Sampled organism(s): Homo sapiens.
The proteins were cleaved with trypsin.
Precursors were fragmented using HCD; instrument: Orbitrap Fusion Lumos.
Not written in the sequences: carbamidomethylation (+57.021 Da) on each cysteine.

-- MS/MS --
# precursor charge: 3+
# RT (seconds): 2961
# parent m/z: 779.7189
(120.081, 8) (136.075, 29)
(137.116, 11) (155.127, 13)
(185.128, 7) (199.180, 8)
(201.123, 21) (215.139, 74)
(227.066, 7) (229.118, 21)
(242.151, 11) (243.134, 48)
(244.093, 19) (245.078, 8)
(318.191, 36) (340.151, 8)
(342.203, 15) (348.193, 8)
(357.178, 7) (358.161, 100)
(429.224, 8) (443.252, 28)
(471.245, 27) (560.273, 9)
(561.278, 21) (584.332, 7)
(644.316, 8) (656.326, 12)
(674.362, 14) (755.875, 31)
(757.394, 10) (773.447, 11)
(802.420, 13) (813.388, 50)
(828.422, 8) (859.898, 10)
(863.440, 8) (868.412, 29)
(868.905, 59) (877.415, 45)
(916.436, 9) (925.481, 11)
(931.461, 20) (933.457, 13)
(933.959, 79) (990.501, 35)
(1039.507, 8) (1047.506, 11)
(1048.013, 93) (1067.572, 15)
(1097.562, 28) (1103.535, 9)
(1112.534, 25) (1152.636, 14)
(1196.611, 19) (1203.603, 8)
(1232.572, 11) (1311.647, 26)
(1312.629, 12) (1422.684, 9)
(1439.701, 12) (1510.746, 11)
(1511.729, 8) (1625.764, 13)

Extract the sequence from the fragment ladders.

In neutral form, the 3+ precursor at m/z 779.7189 has a mass of 2336.135 Da.

y series (read from the C-terminus; start 19.018, water plus a proton):
y1 155.127: +136.109 = K(+8.01)
y2 318.191: +163.064 = Y
y4 561.278: +243.087 = a gap that fits D + Q, or E + N, or G + W (order open)
y5 674.362: +113.084 = L/I
y6 802.420: +128.058 = Q
y7 931.461: +129.041 = E
y8 1067.572: +136.111 = K(+8.01)
y9 1196.611: +129.039 = E
y10 1311.647: +115.036 = D
y11 1439.701: +128.054 = Q
y12 1510.746: +71.045 = A
y13 1625.764: +115.018 = D
Last y -> MH+ (whole peptide): 711.38 = unidentified residues

b-ion ladder, read starting at the N-terminus, from a single proton (1.007):
b2 243.134: +242.127 = a gap that fits E + L/I, or K + N (order open)
b3 358.161: +115.027 = D
b4 471.245: +113.084 = L/I
b5 584.332: +113.087 = L/I

Joining the ladders at b 584.332 and y 1625.764: 128.05 = Q

These steps get as far as [gap 242.127]DLLQDAQDEK[Label:13C(6)15N(2)]EQL[gap 243.087]YK[Label:13C(6)15N(2)], leaving the gaps open. L = Leu or Ile.

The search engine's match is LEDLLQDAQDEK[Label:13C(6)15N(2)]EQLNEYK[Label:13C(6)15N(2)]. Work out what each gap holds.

242.127 = LE (calculated 242.127)
243.087 = NE (calculated 243.086)
The whole peptide comes to 2336.135 Da, against 2336.135 measured.

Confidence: 99%
Peak assignments:
* 155.127 = y1+
* 318.191 = y2+
* 561.278 = y4+
* 674.362 = y5+
* 802.420 = y6+
* 931.461 = y7+
* 1067.572 = y8+
* 1196.611 = y9+
* 1311.647 = y10+
* 656.326 = y10++
* 1439.701 = y11+
* 1510.746 = y12+
* 755.875 = y12++
* 1625.764 = y13+
* 813.388 = y13++
* 877.415 = y14++
* 933.959 = y15++
* 990.501 = y16++
* 1048.013 = y17++
* 1112.534 = y18++
* 243.134 = b2+
* 358.161 = b3+
* 471.245 = b4+
* 584.332 = b5+
* 137.116 = y1-H2O+
* 429.224 = y3-H2O+
* 1422.684 = y11-NH3+
* 868.412 = y14-H2O++
* 868.905 = y14-NH3++
* 1039.507 = y17-NH3++
* 1103.535 = y18-H2O++
* 340.151 = b3-H2O+
* 215.139 = a2+
* 443.252 = a4+
* 201.123 = internal DL-CO
* 227.066 = internal ED-H2O
* 229.118 = internal DL
* 242.151 = internal LQ
* 244.093 = internal QD
* 245.078 = internal ED
* 342.203 = internal DLL
* 357.178 = internal LQD
* 136.075 = immonium Y